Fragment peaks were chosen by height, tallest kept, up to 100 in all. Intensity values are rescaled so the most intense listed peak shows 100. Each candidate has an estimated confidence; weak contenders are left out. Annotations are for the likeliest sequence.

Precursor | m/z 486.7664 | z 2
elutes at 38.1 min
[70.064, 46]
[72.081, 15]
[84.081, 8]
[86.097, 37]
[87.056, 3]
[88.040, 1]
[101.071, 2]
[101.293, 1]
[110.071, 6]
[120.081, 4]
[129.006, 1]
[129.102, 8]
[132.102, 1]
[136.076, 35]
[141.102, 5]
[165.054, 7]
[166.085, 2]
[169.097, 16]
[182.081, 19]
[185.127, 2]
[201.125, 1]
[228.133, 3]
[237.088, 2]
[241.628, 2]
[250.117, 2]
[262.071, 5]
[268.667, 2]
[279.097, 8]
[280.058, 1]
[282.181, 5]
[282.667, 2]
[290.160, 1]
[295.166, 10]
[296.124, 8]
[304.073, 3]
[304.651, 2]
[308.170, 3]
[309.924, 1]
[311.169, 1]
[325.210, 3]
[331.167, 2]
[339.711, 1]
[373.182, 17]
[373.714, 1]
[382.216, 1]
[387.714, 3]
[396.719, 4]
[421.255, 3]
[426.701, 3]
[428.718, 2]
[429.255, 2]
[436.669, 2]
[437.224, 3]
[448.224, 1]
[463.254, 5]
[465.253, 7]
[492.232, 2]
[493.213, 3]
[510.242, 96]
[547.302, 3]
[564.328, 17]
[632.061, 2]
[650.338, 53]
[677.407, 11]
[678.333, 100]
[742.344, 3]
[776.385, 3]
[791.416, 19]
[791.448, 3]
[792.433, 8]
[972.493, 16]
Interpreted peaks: immonium V (72.081); immonium K-17 (84.081); immonium L/I (86.097); immonium N (87.056); immonium Q (101.071); immonium H (110.071); immonium Y (136.076); y1 (182.081); y2-17 (279.097); b5^2+ (282.667); y2 (296.124); int HAV (308.170); b7-17^2+ (387.714); int HAVI (421.255); b4-17 (448.224); b4 (465.253); b5-17 (547.302); b5 (564.328); b6 (677.407); b7 (791.448)
Assignment: KQHAVINY
P(correct): 95%
Runners-up: nothing close
Elemental formula: C44H69N13O12; Monoisotopic mass: 971.5189 Da; Precursor error: -0.6 ppm; Share of listed intensity explained: 28%; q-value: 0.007

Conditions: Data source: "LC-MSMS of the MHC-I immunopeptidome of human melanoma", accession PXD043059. Species sampled: Homo sapiens. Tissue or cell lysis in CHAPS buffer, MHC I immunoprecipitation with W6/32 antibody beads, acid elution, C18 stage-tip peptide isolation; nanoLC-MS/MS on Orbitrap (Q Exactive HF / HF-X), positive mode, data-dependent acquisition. Recorded for this sample: extract: MHC class I immunoprecipitated peptides. Data were acquired on peptides that had not been treated with a protease.